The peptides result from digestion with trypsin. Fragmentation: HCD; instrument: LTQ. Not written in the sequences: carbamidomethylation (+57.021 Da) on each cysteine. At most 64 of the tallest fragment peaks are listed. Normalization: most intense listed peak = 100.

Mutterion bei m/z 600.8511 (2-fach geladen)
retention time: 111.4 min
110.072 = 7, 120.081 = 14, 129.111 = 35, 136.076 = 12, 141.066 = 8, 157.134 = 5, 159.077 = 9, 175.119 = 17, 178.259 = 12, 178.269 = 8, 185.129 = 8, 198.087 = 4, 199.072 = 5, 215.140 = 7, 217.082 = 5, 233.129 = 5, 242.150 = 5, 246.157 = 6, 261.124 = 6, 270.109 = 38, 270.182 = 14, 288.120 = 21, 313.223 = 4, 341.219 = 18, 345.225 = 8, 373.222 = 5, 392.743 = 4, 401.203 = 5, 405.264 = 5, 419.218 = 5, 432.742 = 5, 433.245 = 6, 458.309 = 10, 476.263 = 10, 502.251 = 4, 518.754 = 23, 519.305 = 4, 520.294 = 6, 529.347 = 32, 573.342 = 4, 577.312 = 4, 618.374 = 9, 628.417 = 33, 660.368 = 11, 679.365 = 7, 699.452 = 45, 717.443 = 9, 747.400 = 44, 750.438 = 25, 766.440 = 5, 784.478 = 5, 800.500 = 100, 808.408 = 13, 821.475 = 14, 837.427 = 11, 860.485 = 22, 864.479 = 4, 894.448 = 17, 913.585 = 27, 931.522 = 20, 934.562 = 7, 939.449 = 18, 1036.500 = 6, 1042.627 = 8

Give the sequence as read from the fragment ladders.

Precursor (2+) at m/z 600.8511: neutral mass 1199.688 Da.

y ions in order from the C-terminus, measured from water plus a proton (19.018):
y1 175.119: +156.101 = R
y2 246.157: +71.038 = A
y3 345.225: +99.068 = V
y4 458.309: +113.084 = L/I
y5 529.347: +71.038 = A
y6 628.417: +99.070 = V
y7 699.452: +71.035 = A
y8 800.500: +101.048 = T
y9 913.585: +113.085 = L/I
y10 1042.627: +129.042 = E
Whole peptide (MH+) minus the last y ion: 158.07 = a mass that would fit A + S, or G + T

b series (read from the N-terminus; start 1.007, a proton):
b2 159.077: +158.070 = a mass that would fit A + S, or G + T
b3 288.120: +129.043 = E
b4 401.203: +113.083 = L/I
b5 502.251: +101.048 = T

Partial sequence: [gap 158.070]ELTAVALVAR. Each L may be isoleucine.

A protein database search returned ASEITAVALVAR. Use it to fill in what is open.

158.070 Da is AS, whose residues add up to 158.069.
Peptide mass: 1199.687 Da (calculated).

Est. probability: 0.99
Peak identities: 141.07 -> b2-H2O, 157.13 -> internal AL-CO, 159.08 -> b2, 175.12 -> y1, 185.13 -> internal AL, 199.07 -> internal SE-H2O, 215.14 -> internal IT, 217.08 -> internal SE, 242.15 -> internal AVA, 246.16 -> y2, 270.11 -> b3-H2O, 288.12 -> b3, 345.23 -> y3, 401.20 -> b4, 458.31 -> y4, 502.25 -> b5, 529.35 -> y5, 628.42 -> y6, 699.45 -> y7, 800.50 -> y8, 913.59 -> y9, 1042.63 -> y10